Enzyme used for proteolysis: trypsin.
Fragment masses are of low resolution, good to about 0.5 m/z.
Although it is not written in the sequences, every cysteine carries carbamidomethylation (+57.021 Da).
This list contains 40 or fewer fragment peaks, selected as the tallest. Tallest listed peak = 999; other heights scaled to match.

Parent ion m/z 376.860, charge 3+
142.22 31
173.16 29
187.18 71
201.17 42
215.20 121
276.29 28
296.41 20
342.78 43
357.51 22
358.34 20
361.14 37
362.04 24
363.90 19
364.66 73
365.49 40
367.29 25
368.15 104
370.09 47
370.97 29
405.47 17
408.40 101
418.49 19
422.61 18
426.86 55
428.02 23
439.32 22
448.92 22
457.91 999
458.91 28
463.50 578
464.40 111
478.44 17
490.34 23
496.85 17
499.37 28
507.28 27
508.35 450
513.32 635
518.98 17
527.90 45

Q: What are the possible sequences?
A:
1) LTVSHGEETR: near certain, 99%

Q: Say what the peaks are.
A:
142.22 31 unassigned
173.16 29 unassigned
187.18 71 a2
201.17 42 unassigned
215.20 121 b2
276.29 28 y2
296.41 20 unassigned
342.78 43 unassigned
357.51 22 unassigned
358.34 20 unassigned
361.14 37 unassigned
362.04 24 unassigned
363.90 19 unassigned
364.66 73 y6(2+)
365.49 40 unassigned
367.29 25 unassigned
368.15 104 unassigned
370.09 47 unassigned
370.97 29 unassigned
405.47 17 unassigned
408.40 101 y7(2+)
418.49 19 unassigned
422.61 18 unassigned
426.86 55 unassigned
428.02 23 unassigned
439.32 22 unassigned
448.92 22 unassigned
457.91 999 y8(2+)
458.91 28 unassigned
463.50 578 unassigned
464.40 111 unassigned
478.44 17 unassigned
490.34 23 unassigned
496.85 17 unassigned
499.37 28 unassigned
507.28 27 unassigned
508.35 450 y9(2+)
513.32 635 unassigned
518.98 17 unassigned
527.90 45 unassigned

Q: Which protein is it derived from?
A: Multiple PDZ domain protein (CGI_10010649, K1R7T1), residues 2175 to 2184 (shared; other genes: 8).

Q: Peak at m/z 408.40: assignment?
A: m/z 408.40 = y7(2+); the last 7 residues (SHGEETR), charge 2+.

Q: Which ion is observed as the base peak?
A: You are looking at y8(2+) at m/z 457.91, which corresponds to the last 8 residues (VSHGEETR), charge 2+.

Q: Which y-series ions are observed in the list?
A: y2, y6, y7, y8 and y9.